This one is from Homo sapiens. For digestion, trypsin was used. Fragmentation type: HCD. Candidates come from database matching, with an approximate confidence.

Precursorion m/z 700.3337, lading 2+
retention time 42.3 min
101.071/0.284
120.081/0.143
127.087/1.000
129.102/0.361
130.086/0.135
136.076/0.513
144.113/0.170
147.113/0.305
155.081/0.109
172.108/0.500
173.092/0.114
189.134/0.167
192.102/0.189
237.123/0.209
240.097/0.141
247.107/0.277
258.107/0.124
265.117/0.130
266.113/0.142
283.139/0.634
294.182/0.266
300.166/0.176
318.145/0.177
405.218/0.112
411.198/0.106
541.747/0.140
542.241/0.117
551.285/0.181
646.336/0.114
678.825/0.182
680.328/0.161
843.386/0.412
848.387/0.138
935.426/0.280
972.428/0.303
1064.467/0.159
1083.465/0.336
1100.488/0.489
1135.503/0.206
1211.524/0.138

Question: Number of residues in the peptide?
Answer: It contains 10 residues.

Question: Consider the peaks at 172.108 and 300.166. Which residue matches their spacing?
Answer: They sit 128.058 apart, and that matches glutamine (Q) (residue mass 128.059).

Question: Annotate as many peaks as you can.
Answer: immonium Q = 101.071, immonium F = 120.081, y1-H2O = 129.102, y1-NH3 = 130.086, immonium Y = 136.076, a1 = 144.113, y1 = 147.113, b1 = 172.108, internal QE-H2O = 240.097, internal QE = 258.107, b2-NH3 = 283.139, y2 = 294.182, b2 = 300.166, y3-NH3 = 405.218, b3-NH3 = 411.198, y8-H2O++ = 541.747, y8-NH3++ = 542.241, y4 = 551.285, y5 = 680.328, y6 = 843.386, y7 = 972.428, y8-NH3 = 1083.465, y8 = 1100.488, y9-NH3 = 1211.524

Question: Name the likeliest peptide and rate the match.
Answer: [Carbamyl]-KQQEYEEQFK, probability 90%

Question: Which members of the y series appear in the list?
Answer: y1, y2, y4, y5, y6, y7 and y8.

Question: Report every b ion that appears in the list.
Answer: b1 and b2.